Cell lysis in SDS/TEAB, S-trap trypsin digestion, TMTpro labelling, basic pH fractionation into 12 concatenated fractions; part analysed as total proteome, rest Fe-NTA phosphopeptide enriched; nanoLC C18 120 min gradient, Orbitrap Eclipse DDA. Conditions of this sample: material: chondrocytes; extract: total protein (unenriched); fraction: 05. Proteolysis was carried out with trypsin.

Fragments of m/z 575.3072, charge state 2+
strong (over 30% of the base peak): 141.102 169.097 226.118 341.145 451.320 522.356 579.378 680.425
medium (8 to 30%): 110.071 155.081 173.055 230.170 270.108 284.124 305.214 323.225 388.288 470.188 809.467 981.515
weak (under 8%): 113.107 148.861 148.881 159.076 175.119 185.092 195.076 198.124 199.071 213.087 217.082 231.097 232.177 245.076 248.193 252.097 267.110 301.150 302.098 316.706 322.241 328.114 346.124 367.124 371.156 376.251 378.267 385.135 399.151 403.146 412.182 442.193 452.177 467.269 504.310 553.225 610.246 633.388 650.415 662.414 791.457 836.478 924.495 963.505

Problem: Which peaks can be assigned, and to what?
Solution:
451.320 y(1) +K[TMTpro]
522.356 y(2) +A
650.415 y(3) +Q
836.478 y(5) +GE
467.269 y(6)^2+ +P
217.082 b(2) +TD
371.156 b(4) +PG
633.388 y(3)-NH3
199.071 b(2)-H2O
610.246 b(6)-H2O
305.214 cleaved tag

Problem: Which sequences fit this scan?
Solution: TDPGEQAK[TMTpro] [99%]

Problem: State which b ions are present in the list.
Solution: b2 and b4.

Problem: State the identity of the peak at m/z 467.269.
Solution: The identity of the m/z 467.269 peak is y(6)^2+: the last 6 residues (PGEQAK), charge 2+.

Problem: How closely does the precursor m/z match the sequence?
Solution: A theoretical m/z of 575.3072 puts the error at 0.0 ppm.

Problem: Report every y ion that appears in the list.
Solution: y1, y2, y3, y5 and y6.